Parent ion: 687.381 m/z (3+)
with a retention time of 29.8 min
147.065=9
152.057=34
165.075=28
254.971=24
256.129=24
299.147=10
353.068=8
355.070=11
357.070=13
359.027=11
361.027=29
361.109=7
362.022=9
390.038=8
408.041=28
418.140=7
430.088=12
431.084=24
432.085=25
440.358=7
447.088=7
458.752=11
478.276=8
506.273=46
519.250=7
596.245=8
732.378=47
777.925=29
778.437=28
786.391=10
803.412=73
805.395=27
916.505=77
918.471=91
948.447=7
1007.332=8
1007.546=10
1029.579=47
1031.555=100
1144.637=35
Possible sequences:
1) [+27.9949]-IGGLHPSDLIILAGRPSMGK (prob. 35%)
Measured neutral mass: 2059.121 Da
Peak labels:
147.065=9 (?)
152.057=34 (?)
165.075=28 (?)
254.971=24 (?)
256.129=24 (b3)
299.147=10 (?)
353.068=8 (?)
355.070=11 (?)
357.070=13 (?)
359.027=11 (?)
361.027=29 (?)
361.109=7 (?)
362.022=9 (?)
390.038=8 (?)
408.041=28 (?)
418.140=7 (?)
430.088=12 (?)
431.084=24 (?)
432.085=25 (?)
440.358=7 (?)
447.088=7 (?)
458.752=11 (y9++)
478.276=8 (a5)
506.273=46 (b5)
519.250=7 (y5)
596.245=8 (?)
732.378=47 (y7)
777.925=29 (y15++)
778.437=28 (?)
786.391=10 (y8-NH3)
803.412=73 (y8)
805.395=27 (b8)
916.505=77 (y9)
918.471=91 (b9)
948.447=7 (?)
1007.332=8 (?)
1007.546=10 (?)
1029.579=47 (y10)
1031.555=100 (b10)
1144.637=35 (b11)

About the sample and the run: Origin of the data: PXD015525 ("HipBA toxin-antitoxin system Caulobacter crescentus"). The analysed material came from Caulobacter vibrioides NA1000. The study examines three hipBA toxin-antitoxin modules in Caulobacter crescentus and their role in antibiotic persistence and phosphorylation of aminoacyl-tRNA synthetases. These runs are an initial phosphoproteome of unstressed wild-type NA1000 in exponential growth, analysed as strong cation exchange fractions enriched for phosphopeptides. The proteins were cleaved with trypsin. Acquisition details: instrument Q Exactive, fragmentation HCD.